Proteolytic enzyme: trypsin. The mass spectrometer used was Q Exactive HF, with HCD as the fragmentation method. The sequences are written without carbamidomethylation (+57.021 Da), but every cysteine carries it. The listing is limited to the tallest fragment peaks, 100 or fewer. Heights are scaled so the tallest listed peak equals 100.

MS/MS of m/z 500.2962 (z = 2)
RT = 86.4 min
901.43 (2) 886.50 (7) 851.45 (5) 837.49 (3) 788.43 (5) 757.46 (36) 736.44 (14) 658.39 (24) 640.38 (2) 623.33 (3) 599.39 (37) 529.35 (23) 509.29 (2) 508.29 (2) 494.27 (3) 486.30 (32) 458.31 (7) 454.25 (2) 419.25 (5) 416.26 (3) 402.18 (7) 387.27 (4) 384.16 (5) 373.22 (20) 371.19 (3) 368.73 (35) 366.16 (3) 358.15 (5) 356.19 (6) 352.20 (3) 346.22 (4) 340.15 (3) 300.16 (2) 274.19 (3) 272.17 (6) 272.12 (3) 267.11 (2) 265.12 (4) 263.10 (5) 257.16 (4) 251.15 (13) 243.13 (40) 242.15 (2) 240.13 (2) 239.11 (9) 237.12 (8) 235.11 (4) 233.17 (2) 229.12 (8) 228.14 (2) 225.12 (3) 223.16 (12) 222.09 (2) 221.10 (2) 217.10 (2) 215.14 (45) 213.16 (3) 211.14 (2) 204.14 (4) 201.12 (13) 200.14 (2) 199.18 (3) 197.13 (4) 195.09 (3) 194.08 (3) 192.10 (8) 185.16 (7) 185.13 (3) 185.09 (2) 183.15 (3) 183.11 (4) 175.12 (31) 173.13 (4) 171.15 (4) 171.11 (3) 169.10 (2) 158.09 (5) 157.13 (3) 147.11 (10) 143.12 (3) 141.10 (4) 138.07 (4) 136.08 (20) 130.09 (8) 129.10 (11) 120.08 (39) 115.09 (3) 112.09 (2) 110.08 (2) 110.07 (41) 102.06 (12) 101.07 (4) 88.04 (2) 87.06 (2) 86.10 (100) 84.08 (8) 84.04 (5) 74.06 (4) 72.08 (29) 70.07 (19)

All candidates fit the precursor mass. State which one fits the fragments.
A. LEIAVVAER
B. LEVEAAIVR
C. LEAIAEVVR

Selected: B, LEVEAAIVR. Match counts for b and y ions: 4 for A, 9 for B and 5 for C.

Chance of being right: 0.99
What each peak is: 72.08 is imm(V) | 84.04 is imm(E-H2O) | 86.10 is imm(L/I) | 102.06 is imm(E) | 112.09 is imm(R-NH3) | 158.09 is y1-NH3 | 175.12 is y1 | 215.14 is a2 | 225.12 is b2-H2O | 243.13 is b2 | 257.16 is y2-NH3 | 272.12 is int EAA | 274.19 is y2 | 300.16 is int VEA | 371.19 is int VEAA | 387.27 is y3 | 458.31 is y4 | 529.35 is y5 | 640.38 is y6-H2O | 658.39 is y6 | 757.46 is y7 | 886.50 is y8